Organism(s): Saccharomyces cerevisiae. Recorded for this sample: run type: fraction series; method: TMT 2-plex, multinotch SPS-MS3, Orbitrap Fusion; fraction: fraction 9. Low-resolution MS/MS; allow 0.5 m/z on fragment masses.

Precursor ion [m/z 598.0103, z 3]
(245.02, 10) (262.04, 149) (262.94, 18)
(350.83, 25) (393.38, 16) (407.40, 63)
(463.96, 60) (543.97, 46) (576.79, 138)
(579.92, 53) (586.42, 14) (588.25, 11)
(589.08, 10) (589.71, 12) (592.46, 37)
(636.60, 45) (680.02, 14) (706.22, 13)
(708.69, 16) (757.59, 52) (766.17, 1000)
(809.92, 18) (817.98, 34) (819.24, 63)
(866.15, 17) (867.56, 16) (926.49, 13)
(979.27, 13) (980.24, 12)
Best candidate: (tmt)-K(tmt)LLIC(cam)ANSGDSR - 99%
Modifications: a TMT 6/10/11-plex tag on the N-terminus, a TMT 6/10/11-plex tag on K1 and carbamidomethylation on C5
Calculated monoisotopic mass: 1791.0078 Da
Error: +0.7 ppm
Explained intensity: 71%
Bond coverage: 6 of 11
Protein match: Protein phosphatase 2C homolog 3 (PTC3, P34221)
Residues: 132-143
Measured neutral mass: 1791.009 Da
Annotated peaks:
b10++ 766.17
y2 262.04
b3++ 407.40
b4++ 463.96
b5++ 543.97
b7++ 636.60
b2++ 350.83
y9 979.27
y7 706.22